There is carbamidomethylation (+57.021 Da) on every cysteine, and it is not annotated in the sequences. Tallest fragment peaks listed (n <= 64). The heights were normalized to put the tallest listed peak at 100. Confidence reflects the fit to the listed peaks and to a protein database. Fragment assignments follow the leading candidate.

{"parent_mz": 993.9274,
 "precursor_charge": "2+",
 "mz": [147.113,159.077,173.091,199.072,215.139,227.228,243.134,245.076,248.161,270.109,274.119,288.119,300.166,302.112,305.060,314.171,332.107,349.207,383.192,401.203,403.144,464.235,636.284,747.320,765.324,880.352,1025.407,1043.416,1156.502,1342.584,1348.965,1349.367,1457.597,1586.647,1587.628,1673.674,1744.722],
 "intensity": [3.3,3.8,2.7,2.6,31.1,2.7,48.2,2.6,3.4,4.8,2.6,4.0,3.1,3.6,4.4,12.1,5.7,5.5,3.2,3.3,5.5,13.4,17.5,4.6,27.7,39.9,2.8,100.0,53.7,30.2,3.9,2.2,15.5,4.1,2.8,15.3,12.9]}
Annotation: y1+ (147.11), y2+ (248.16), y3+ (349.21), y4+ (464.24), y6+ (636.28), y7+ (765.32), y8+ (880.35), y9+ (1043.42), y10+ (1156.50), y11+ (1342.58), y12+ (1457.60), y13+ (1586.65), y14+ (1673.67), y15+ (1744.72), b2+ (243.13), b3+ (314.17), b4+ (401.20), y7-H2O+ (747.32), y9-H2O+ (1025.41), b4-H2O+ (383.19), a2+ (215.14), int(AS) (159.08), int(ED) (245.08), int(EAS-H2O) (270.11), int(DW-CO) (274.12), int(EAS) (288.12), int(DW) (302.11), int(SED) (332.11), int(ASED) (403.14)
Hits:
* LEASEDWLYDEGDDTTK	very high, 99%
Modified residues: none; Elemental formula: C85H123N19O36; Calculated mass: 1985.8378 Da; Protein's organism: Verticillium dahliae; Stretches of unproven order: L1-E2, G12-D13

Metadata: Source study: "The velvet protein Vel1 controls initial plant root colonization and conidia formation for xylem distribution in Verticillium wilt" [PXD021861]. Taxon: Verticillium dahliae JR2. Experimental condition: strain: JR2; material: mycelium; medium: potato dextrose medium; time: 72 h growth; extract: GFP-Trap affinity pull-down. The proteins had been digested by trypsin. Instrument: Q Exactive HF. The peak lists were processed by MaxQuant, which moves fragments of known charge to their 1+ m/z.